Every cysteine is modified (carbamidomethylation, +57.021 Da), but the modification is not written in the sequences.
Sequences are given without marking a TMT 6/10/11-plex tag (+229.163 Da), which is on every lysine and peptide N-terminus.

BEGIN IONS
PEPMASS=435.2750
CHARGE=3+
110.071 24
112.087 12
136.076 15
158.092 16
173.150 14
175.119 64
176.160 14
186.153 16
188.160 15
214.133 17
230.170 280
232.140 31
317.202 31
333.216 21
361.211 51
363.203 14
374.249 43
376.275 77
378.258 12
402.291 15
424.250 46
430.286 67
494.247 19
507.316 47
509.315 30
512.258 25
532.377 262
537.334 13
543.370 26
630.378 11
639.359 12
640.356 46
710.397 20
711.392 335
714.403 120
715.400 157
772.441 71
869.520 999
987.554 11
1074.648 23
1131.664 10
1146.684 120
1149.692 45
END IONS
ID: SLLNDKR (confidence 98%)
Chemical formula: C51[13C]8H104N14[15N]2O16
Theoretical neutral mass: 1302.8025 Da
Backbone bonds with an ion: 5 of 6
Protein match: Activating signal cointegrator 1 complex subunit 2 (ASCC2, Q9H1I8)
Protein positions: 572-578
Observed mass: 1302.803 Da
Order taken from the database: N4-D5
Fragment ions:
- imm R-NH3, 112.087
- y1-NH3, 158.092
- y1, 175.119
- tag ion, 230.170
- b1, 317.202
- a2, 402.291
- b2, 430.286
- y2, 532.377
- b3, 543.370
- y3-NH3, 630.378
- b5, 772.441

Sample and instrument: The sample was prepared from Homo sapiens. Proteolytic enzyme: trypsin. The data come from Q Exactive HF-X. The software merged each recognised isotope cluster into one peak at charge 1.